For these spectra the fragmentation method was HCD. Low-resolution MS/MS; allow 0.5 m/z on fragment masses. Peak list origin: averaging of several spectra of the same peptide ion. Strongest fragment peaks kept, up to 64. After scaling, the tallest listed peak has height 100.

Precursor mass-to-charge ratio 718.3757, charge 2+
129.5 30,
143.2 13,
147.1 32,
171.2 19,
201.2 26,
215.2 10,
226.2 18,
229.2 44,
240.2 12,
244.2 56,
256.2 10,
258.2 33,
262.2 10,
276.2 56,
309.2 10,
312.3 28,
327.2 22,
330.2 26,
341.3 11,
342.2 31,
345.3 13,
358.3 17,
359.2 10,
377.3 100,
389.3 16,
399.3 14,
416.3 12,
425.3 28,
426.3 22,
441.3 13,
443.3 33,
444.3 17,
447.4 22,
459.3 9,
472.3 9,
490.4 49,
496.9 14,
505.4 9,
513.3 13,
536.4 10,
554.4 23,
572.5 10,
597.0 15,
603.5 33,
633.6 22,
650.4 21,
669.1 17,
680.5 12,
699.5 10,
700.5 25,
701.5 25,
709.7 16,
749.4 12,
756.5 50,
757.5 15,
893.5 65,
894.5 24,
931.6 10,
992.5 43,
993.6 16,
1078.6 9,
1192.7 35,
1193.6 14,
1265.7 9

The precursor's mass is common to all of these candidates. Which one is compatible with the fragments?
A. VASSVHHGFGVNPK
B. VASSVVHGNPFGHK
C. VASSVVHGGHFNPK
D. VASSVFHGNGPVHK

C. How many b and y ions match? 17 for A, 17 for B, 22 for C and 10 for D.

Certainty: near certain, 99%
Ions assigned: a2 (143.2) | y1 (147.1) | b2 (171.2) | y2-H2O (226.2) | b3-H2O (240.2) | y2 (244.2) | b3 (258.2) | b4-H2O (327.2) | b4 (345.3) | y3 (358.3) | a5 (416.3) | b5 (444.3) | y8^2 (447.4) | y9^2 (496.9) | y4 (505.4) | b12^2 (597.0) | y12^2 (633.6) | y13^2 (669.1) | b7 (680.5) | y6 (699.5) | precursor-H2O^2 (709.7) | y7 (756.5) | y7+i (757.5) | y8 (893.5) | y8+i (894.5) | b10 (931.6) | y9 (992.5) | y9+i (993.6) | b11 (1078.6) | b12 (1192.7) | b12+i (1193.6) | y12 (1265.7)